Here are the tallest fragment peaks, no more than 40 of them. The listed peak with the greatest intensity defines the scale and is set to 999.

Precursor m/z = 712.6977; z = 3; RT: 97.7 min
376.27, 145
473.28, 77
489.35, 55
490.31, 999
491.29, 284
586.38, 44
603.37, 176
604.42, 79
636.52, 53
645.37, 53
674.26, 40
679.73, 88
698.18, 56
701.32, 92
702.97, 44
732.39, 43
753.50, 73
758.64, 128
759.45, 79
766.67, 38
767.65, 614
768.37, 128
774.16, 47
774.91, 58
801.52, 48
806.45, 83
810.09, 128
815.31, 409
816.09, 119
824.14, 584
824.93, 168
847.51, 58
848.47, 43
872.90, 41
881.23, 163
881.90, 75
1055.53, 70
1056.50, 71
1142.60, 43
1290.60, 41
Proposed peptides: {"VDEFVTHNLSFDEINK[+229.1629]": 0.99}
Modifications: a TMT 6/10/11-plex tag on K16
Theoretical neutral mass: 2135.0738 Da
Precursor mass error: -1.2 ppm
Share of listed intensity explained: 60%
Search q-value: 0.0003
Peaks accounted for: y1+ 376.27 | y2+ 490.31 | y3-NH3+ 586.38 | y3+ 603.37 | y3+ M+1 604.42 | b11++ 645.37 | y15+++ 679.73 | b12++ 702.97 | y4+ 732.39 | b13-H2O++ 758.64 | b13++ 767.65 | y11++ 774.16 | b14++ 824.14 | y5+ 847.51 | b15++ 881.23 | b9+ 1055.53 | b10+ 1142.60

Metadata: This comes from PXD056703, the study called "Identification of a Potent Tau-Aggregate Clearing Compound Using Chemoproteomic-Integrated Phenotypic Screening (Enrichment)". organism=Homo sapiens. Experimental condition: strain: SH-SY5Y; material: cell lysate; extract: streptavidin enrichment of probe-labelled proteins. The protein sample was treated with trypsin for digestion. How were the spectra acquired? On Orbitrap Fusion Lumos, using CID. The fragment scans are low resolution (about ±0.5 m/z).